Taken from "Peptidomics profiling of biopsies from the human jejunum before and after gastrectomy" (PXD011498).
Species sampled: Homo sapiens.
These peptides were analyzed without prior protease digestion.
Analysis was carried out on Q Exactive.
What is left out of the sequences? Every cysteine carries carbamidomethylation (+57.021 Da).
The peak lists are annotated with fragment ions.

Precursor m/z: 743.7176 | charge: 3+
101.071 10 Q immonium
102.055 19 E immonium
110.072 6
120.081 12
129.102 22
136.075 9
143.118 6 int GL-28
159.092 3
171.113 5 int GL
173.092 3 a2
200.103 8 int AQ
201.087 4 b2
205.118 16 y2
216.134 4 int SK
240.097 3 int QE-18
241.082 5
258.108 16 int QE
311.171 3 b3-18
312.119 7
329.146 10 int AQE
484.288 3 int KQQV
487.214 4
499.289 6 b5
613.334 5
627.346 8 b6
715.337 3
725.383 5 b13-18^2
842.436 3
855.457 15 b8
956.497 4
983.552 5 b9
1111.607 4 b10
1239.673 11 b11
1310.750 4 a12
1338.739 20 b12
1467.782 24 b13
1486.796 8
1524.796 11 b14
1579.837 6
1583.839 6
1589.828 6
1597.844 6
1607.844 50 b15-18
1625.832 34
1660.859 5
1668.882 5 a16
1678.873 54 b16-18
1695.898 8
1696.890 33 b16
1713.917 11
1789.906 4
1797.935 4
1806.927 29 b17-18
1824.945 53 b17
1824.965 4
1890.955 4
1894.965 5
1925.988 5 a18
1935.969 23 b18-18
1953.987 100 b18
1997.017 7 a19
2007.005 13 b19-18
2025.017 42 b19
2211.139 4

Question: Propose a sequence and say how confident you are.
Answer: (+42.01)-ASKGLQDLKQQVEGTAQEAVS
Confidence: 99%

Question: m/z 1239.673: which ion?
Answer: mz=1239.673; ion=b11; description=the first 11 residues (ASKGLQDLKQQ), charge 1+

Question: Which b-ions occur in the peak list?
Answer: b2, b5, b6, b8, b9, b10, b11, b12, b13, b14, b16, b17, b18 and b19.

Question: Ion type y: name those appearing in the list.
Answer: y2.

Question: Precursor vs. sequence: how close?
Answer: Taking 743.7168 as the calculated m/z, the error equals +1.1 ppm.